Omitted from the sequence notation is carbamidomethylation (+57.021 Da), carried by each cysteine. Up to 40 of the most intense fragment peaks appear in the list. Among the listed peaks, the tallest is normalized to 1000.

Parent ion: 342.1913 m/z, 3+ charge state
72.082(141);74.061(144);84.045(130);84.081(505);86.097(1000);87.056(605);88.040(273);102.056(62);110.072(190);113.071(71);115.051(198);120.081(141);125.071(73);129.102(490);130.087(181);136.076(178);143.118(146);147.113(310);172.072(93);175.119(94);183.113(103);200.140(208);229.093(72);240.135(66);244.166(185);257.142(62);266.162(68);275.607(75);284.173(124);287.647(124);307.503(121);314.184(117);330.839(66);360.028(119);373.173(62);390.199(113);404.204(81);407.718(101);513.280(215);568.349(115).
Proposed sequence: NINGITQHK 90%
Modified residues: none; Elemental formula: C43H73N15O14; Bond coverage: 3 of 8; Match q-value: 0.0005; From protein: Serrate RNA effector molecule homolog (SRRT, Q9BXP5); Protein positions: 506-514; Species: Homo sapiens; Precursor neutral mass: 1023.552 Da
Fragment ions: 74.061 is y1++ | 84.045 is imm. Q-NH3 | 84.081 is imm. K-NH3 | 86.097 is imm. L/I | 87.056 is a1 | 110.072 is imm. H | 129.102 is y1-H2O | 130.087 is y1-NH3 | 147.113 is y1 | 172.072 is NG internal | 200.140 is a2 | 257.142 is y4++ | 266.162 is y2-H2O | 284.173 is y2 | 314.184 is a3 | 513.280 is y4

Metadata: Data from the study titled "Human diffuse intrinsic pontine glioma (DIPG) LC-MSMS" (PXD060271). This one is from Homo sapiens. The protease here was trypsin. Mass spectrometer Q Exactive HF, fragmentation HCD.